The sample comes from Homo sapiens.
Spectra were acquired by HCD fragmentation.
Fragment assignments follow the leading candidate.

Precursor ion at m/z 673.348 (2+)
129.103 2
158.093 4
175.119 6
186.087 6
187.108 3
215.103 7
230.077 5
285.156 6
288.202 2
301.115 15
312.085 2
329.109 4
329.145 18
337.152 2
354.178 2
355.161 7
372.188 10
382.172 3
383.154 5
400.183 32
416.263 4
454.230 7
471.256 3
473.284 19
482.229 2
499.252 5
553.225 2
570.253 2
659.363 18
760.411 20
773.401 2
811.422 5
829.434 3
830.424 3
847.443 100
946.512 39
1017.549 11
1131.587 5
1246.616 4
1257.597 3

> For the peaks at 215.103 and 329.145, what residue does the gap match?
Observed difference: 114.042. Matching residue: asparagine (N). Residue mass: 114.043.

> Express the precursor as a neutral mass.
1344.681 Da; that is (m/z − 1.00728) times 2.

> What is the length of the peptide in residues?
Peptide length = 13 residues.

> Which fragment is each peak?
847.443 (y8), 946.512 (y9), 400.183 (b4), 760.411 (y7), 473.284 (y5), 329.145 (b3), 659.363 (y6), 301.115 (DNA internal), 1017.549 (y10), 372.188 (a4), 215.103 (b2), 186.087 (NA internal), 285.156 (NAV internal), 175.119 (y1), 1131.587 (y11), 230.077 (DN internal), 383.154 (b4-NH3), 499.252 (b5), 158.093 (y1-NH3), 416.263 (y4), 1246.616 (y12), 382.172 (b4-H2O), 187.108 (a2), 829.434 (y8-H2O), 471.256 (a5), 830.424 (y8-NH3), 482.229 (b5-NH3), 288.202 (y2)

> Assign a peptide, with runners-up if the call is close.
VDNAVSTWGGALR
Estimated probability: 99%

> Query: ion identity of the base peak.
The peak at m/z 847.443 is y8: the last 8 residues (STWGGALR), charge 1+.

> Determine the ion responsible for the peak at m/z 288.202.
That peak, m/z 288.202, is y2: the last 2 residues (LR), charge 1+.